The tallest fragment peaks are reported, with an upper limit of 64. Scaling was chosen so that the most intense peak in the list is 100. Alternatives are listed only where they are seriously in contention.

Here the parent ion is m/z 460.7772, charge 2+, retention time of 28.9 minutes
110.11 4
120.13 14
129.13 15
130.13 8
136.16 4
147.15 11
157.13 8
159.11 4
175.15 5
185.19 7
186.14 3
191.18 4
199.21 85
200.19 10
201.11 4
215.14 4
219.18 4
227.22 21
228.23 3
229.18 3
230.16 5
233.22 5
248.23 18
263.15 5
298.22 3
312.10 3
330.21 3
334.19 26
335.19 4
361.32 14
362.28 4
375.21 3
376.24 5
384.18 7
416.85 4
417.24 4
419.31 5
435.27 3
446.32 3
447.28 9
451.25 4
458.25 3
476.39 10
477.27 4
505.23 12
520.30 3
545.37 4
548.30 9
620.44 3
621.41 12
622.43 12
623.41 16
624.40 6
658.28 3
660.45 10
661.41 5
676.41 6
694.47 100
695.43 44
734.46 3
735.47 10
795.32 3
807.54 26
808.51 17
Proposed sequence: IIAFDLTK
Confidence: confident
Elemental formula: C44H73N9O12
Monoisotopic mass: 919.5379 Da
Precursor error: +2.1 ppm
Cleavages seen: 7 of 7
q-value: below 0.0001
From protein: Arginine--tRNA ligase (argS, A9A493)
Residues: 493-500
Observed mass: 919.540 Da
Annotated peaks: 147.15 [y1], 248.23 [y2], 361.32 [y3], 476.39 [y4], 623.41 [y5], 694.47 [y6], 807.54 [y7], 227.22 [b2], 298.22 [b3], 129.13 [y1-18], 458.25 [y4-18], 676.41 [y6-18], 199.21 [a2], 120.13 [immonium F], 362.28 [y3 isotope], 477.27 [y4 isotope], 624.40 [y5 isotope], 695.43 [y6 isotope], 808.51 [y7 isotope]

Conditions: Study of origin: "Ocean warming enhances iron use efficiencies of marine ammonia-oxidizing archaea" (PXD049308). Sample from Nitrosopumilus maritimus SCM1. Proteolytic enzyme: trypsin. Data were collected on Orbitrap Fusion. Fragment m/z values are accurate only to about 0.5.